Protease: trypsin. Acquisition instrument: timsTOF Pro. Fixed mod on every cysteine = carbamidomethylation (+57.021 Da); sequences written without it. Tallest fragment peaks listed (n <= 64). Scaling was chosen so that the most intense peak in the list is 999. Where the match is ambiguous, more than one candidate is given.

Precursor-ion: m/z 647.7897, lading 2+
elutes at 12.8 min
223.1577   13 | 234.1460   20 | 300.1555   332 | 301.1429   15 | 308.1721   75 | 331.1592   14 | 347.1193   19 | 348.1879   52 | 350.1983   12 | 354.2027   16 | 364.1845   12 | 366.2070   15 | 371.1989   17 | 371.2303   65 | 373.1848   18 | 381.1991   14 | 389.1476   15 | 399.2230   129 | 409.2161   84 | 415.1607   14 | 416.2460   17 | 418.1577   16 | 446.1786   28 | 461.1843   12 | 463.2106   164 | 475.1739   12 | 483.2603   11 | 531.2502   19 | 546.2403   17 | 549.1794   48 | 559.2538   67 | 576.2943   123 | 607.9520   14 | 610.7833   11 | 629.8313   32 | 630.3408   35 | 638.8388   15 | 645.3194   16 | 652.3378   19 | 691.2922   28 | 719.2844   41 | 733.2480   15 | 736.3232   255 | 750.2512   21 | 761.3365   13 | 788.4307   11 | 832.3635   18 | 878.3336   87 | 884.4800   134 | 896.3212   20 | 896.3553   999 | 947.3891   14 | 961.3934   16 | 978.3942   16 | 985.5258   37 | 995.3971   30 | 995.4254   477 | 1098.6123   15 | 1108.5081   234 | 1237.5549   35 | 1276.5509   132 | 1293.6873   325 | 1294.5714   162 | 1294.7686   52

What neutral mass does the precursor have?
1293.565 Da, found by subtracting 1.00728 from the m/z and multiplying the difference by 2.

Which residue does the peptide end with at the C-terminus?
The residue is lysine (K).

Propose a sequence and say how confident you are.
1. GELVCCLDNSK, probability 99%

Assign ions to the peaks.
y2+ at 234.1460, y3+ at 348.1879, y4+ at 463.2106, y5+ at 576.2943, y6+ at 736.3232, y7+ at 896.3553, y8+ at 995.4254, y9+ at 1108.5081, y10+ at 1237.5549, b3+ at 300.1555, b4+ at 399.2230, b5+ at 559.2538, b6+ at 719.2844, b7+ at 832.3635, b8+ at 947.3891, y3-NH3+ at 331.1592, y7-H2O+ at 878.3336, y8-NH3+ at 978.3942, y9-NH3++ at 546.2403, a4+ at 371.2303, a6+ at 691.2922, prec+ at 1294.5714, internal-CLD at 389.1476, internal-CCLD at 549.1794
Apparently also in the isolation window: GHLTPDSVPLTR, charge 2, m/z 646.85; its peaks: b3+ at 308.1721, b4+ at 409.2161, y8+ at 884.4800, y9+ at 985.5258, y10+ at 1098.6123